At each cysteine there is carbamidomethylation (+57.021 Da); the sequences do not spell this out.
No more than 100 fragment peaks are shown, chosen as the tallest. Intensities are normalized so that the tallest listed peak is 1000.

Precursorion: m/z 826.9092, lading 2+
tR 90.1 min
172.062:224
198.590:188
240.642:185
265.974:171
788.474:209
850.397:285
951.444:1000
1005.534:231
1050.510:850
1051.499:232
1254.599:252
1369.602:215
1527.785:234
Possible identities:
#1 LGLDGFVTSSEDASVR (fairly confident)
Mods: none | Formula: C70H113N19O27 | Theoretical neutral mass: 1651.8053 Da | Intensity explained: 61% | Cleavages seen: 5 of 15 | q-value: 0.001 | Source protein: Phospholipase A-2-activating protein (RvY_17083-1, A0A1D1W6Z9) | Residues: 248-263 | Residues the ladder does not order: L1-L3, G5-F6, S9-R16
Peak annotations: 850.397 -> y8 | 951.444 -> y9 | 1050.510 -> y10 | 1254.599 -> y12 | 1369.602 -> y13

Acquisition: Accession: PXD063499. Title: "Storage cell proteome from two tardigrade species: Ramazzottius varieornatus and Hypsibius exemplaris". The study covers Ramazzottius varieornatus and Hypsibius exemplaris. Experimental condition: material: storage cells; treatment: starved 48 h. The proteins were cleaved with trypsin. Peptides were fragmented with HCD and the spectra were recorded on Orbitrap Exploris 480.